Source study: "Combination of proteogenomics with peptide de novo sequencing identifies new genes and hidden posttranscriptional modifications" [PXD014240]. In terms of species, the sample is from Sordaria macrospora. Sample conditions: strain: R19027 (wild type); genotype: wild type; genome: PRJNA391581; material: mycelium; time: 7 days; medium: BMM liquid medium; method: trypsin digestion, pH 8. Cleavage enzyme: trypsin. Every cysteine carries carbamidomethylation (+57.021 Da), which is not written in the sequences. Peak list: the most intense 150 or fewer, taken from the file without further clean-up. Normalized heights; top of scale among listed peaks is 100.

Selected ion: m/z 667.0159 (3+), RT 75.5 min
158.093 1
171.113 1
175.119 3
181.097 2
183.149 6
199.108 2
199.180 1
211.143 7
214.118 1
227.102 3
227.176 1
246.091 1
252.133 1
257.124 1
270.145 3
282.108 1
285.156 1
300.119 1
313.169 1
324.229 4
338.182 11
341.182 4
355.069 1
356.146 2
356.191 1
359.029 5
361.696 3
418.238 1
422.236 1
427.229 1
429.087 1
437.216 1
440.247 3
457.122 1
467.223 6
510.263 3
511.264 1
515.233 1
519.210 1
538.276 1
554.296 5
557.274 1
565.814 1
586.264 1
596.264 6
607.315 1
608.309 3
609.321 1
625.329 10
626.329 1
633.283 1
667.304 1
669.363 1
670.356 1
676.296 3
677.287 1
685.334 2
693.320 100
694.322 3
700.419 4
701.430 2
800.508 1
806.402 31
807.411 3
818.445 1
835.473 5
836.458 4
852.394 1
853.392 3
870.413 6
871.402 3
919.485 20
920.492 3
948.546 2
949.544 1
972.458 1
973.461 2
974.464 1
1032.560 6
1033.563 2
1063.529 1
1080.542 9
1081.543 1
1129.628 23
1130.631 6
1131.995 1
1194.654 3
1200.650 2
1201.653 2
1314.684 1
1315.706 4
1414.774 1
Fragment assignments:
y1: 175.12
y2: 338.18
y3: 467.22
y4: 596.26
y5: 693.32
y6: 806.40
y7: 919.49
y8: 1032.56
y9: 1129.63
y10: 1200.65
y11: 1314.68
b3: 246.09
b6: 515.23
b7: 586.26
b8: 685.33
b10: 870.41
b12: 1080.54
y1-NH3: 158.09
y5-NH3: 676.30
b10-H2O: 852.39
b10-NH3: 853.39
b12-NH3: 1063.53
int(AV): 171.11
int(PT-H2O): 181.10
int(PL-CO): 183.15
int(PT): 199.11
int(LI-CO): 199.18
int(PL): 211.14
int(VN): 214.12
int(PE): 227.10
int(LI): 227.18
int(PTA-H2O): 252.13
int(PTA): 270.15
int(AVN): 285.16
int(PLI): 324.23
int(PTAA): 341.18
int(PEE): 356.15
int(AAVN): 356.19
int(PTAAV): 440.25
int(PEEY): 519.21
int(PTAAVN): 554.30
y5 iso1: 694.32
y6 iso1: 807.41
y7 iso1: 920.49
y8 iso1: 1033.56
b12 iso1: 1081.54
y9 iso1: 1130.63
y10 iso1: 1201.65
Interpretation: GGMPTAAVNAPLILPEEYR, probability 99%
Modified residues: none; Molecular formula: C89H143N23O27S; Monoisotopic mass: 1998.0244 Da; Precursor mass error: +0.7 ppm; Protein match: D-3-phosphoglycerate dehydrogenase (SMACR_03452, A0A8S8ZXM4); Species: Sordaria macrospora